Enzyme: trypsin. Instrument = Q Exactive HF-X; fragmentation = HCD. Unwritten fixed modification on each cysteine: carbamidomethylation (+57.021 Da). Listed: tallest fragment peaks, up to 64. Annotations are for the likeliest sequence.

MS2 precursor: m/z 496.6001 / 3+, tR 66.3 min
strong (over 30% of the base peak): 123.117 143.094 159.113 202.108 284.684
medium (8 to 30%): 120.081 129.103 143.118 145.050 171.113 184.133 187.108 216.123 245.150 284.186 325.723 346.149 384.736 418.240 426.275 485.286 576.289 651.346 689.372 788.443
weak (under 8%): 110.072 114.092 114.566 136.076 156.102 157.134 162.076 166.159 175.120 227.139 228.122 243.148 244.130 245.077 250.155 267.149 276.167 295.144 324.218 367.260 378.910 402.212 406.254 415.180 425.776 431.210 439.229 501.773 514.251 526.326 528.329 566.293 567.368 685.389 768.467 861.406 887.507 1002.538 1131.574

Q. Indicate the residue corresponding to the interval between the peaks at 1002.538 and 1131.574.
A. A gap of 129.036 fits glutamate (E), residue mass 129.043.

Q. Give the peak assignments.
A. 110.072 (Imm-H), 136.076 (Imm-Y), 159.113 (a2), 175.120 (y1), 187.108 (b2), 244.130 (b3), 276.167 (y2), 415.180 (internal GLED), 439.229 (y3), 501.773 (y8^2), 566.293 (y9^2), 576.289 (y4), 651.346 (y11^2), 689.372 (y5), 788.443 (y6), 887.507 (y7), 1002.538 (y8), 1131.574 (y9)

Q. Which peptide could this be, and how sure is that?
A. SVGLEDVVLHYTR
Certainty: 0.99

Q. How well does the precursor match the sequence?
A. Compared with the calculated m/z (496.5999), the error amounts to +0.3 ppm.